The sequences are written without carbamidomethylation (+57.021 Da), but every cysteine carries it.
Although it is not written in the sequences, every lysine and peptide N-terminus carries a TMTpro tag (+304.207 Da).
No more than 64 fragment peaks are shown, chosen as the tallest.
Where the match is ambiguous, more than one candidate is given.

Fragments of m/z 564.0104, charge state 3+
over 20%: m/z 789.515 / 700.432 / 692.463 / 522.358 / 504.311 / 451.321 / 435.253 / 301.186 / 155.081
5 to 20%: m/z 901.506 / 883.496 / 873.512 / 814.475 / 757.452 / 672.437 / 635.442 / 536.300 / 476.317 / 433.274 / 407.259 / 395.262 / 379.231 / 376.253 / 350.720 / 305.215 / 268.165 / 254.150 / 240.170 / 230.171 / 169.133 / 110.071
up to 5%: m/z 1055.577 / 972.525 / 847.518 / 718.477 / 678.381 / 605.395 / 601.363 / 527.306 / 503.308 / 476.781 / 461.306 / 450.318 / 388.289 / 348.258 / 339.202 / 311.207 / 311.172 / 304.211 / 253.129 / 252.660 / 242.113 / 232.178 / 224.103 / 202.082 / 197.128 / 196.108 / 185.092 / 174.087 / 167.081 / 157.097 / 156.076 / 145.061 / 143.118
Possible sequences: {"AGAPVGGSPGLAK": "high"}
Mods: only the fixed ones
Monoisotopic mass: 1689.0070 Da
Bond coverage: 12 of 12
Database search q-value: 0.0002
Protein: Helicase SRCAP (SRCAP, Q6ZRS2)
Species: Homo sapiens
Observed mass: 1689.009 Da
Order not fixed by the main ion series: none
Explained peaks:
- b3+, 504.311
- y2+, 522.358
- y1+, 451.321
- PG internal, 155.081
- y4+, 692.463
- b5+, 700.432
- y5+, 789.515
- b8+, 901.506
- y5++, 395.262
- y3+, 635.442
- a3+, 476.317
- b7+, 814.475
- APV internal, 268.165
- b2+, 433.274
- a8+, 873.512
- b6+, 757.452
- b8-H2O+, 883.496
- b1+, 376.253
- cleaved tag, 305.215
- a5+, 672.437
- PV-CO internal, 169.133
- PVG internal, 254.150
- GSP internal, 242.113
- b4+, 601.363
- PGLA internal, 339.202
- GGS internal, 202.082
- GSP-H2O internal, 224.103
- PV internal, 197.128
- a1+, 348.258
- PVGG internal, 311.172
- b10+, 1055.577
- SP internal, 185.092
- SP-H2O internal, 167.081
- GS internal, 145.061
- VG internal, 157.097

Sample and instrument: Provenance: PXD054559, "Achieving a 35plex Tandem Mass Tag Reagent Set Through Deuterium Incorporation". Sample species: Homo sapiens. Sample details: material: cells. Digestion: trypsin. Ion dissociation was performed by HCD.